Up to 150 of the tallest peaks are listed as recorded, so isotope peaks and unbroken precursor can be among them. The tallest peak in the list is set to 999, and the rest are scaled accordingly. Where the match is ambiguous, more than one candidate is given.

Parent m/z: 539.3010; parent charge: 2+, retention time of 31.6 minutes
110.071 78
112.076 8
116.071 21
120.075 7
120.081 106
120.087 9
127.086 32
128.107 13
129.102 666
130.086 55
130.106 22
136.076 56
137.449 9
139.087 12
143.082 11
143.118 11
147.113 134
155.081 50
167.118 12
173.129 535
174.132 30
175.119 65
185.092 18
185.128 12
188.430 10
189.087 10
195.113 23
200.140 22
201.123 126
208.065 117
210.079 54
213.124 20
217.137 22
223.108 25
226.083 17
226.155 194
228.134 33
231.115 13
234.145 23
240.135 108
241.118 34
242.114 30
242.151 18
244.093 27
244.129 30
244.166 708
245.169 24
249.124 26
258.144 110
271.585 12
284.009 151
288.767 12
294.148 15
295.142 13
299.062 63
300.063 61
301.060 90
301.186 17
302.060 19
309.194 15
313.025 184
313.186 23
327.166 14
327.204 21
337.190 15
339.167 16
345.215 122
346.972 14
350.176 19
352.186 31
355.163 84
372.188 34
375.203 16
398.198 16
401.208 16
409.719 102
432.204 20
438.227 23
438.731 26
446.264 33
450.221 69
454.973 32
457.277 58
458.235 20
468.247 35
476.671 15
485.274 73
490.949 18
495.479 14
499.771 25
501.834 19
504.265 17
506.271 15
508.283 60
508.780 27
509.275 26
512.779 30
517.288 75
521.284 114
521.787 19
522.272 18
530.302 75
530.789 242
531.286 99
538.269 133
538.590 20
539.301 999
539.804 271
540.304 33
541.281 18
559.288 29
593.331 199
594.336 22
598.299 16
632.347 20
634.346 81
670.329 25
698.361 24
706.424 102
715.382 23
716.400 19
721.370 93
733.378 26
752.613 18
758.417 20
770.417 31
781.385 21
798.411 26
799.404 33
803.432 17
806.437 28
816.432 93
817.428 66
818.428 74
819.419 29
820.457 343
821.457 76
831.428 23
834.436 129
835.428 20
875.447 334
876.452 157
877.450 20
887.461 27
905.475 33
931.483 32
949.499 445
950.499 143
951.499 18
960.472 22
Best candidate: KENIFTTPK (prob. 0.99)
Modifications: none
Precursor error: +0.8 ppm
Source protein: Alpha-N-acetylneuraminate alpha-2,8-sialyltransferase ST8SIA3 (ST8SIA3, O43173)
Residues: 35-43
Taxon: Homo sapiens
Measured neutral mass: 1076.587 Da
Peak assignments:
147.113: y1
244.166: y2
345.215: y3
446.264: y4
593.331: y5
706.424: y6
820.457: y7
949.499: y8
258.144: b2
372.188: b3
485.274: b4
632.347: b5
733.378: b6
834.436: b7
931.483: b8
129.102: y1-H2O
130.086: y1-NH3
226.155: y2-H2O
327.204: y3-H2O
803.432: y7-NH3
240.135: b2-H2O
241.118: b2-NH3
355.163: b3-NH3
468.247: b4-NH3
715.382: b6-H2O
816.432: b7-H2O
457.277: a4
806.437: a7
530.302: prec-H2O++
530.789: prec-NH3++
539.301: prec++
200.140: int. NI-CO
226.083: int. EN-H2O
228.134: int. NI
231.115: int. FT-H2O
244.093: int. EN
249.124: int. FT
375.203: int. NIF
120.081: imm. F
130.106: y1-H2O isotope
245.169: y2 isotope
531.286: prec-NH3++ isotope
539.804: prec++ isotope
540.304: prec++ 2nd isotope
594.336: y5 isotope
817.428: b7-H2O isotope
821.457: y7 isotope
950.499: y8 isotope
951.499: y8 2nd isotope

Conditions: The sample originates from Homo sapiens. Digestion: trypsin. Fragmentation = HCD.